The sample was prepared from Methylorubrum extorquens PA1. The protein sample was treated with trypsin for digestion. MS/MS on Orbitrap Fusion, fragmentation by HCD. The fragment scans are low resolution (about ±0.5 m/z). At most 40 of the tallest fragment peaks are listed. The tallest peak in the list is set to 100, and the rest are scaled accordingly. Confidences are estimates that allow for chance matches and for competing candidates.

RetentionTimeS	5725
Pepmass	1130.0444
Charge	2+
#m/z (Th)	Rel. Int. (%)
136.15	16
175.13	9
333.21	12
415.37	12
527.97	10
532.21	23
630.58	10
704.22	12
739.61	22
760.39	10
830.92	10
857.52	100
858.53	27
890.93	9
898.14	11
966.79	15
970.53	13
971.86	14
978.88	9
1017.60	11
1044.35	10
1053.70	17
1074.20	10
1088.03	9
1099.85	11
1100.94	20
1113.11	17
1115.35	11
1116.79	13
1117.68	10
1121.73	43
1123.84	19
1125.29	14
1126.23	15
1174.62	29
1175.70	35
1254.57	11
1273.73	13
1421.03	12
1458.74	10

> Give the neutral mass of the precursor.
In daltons, 2258.074, from (m/z − 1.00728) × 2.

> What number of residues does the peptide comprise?
20 residues long.

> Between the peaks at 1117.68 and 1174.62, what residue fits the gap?
A difference of 56.94 is observed; it matches glycine (G), residue mass 57.02.

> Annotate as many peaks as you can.
175.13 = y1 +R | 532.21 = y5 | 760.39 = y7 +LD | 857.52 = y8 +P | 970.53 = y9 +I | 1117.68 = y10 +F | 1174.62 = y11 +G | 1273.73 = y12 +V | 333.21 = b3 +QFG | 136.15 = imm. Y | 858.53 = y8 M+1

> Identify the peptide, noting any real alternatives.
QFGYNNDFVGFIPLDAASQR (confidence 0.99)

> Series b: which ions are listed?
b3.

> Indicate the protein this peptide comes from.
PhoX family phosphatase (KEC54_17180, A0AAX3W9Q7), residues 101 to 120.